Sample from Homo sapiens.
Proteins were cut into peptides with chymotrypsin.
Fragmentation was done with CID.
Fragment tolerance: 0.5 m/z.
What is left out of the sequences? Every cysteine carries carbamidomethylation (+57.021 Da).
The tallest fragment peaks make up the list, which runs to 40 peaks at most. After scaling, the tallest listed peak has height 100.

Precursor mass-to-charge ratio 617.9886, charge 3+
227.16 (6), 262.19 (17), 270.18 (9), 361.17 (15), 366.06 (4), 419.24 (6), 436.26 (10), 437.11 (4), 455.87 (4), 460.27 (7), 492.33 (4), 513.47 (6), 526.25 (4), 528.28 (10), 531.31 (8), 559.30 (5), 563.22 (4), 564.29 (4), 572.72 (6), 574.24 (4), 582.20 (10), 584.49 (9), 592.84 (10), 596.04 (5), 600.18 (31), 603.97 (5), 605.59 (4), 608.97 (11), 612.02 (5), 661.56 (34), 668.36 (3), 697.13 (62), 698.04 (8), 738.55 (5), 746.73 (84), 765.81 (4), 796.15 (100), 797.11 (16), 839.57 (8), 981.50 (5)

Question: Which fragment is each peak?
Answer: [(436.26, "y7++"), (528.28, "y9++"), (592.84, "y10++"), (661.56, "y11++"), (697.13, "y12++"), (746.73, "y13++"), (796.15, "y14++"), (262.19, "b2"), (361.17, "b3"), (460.27, "b4"), (531.31, "b5"), (668.36, "b6"), (981.50, "b9"), (839.57, "b15++")]

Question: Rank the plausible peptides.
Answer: TCVVAHEALPNRVTER - 99%

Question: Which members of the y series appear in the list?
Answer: y7, y9, y10, y11, y12, y13 and y14.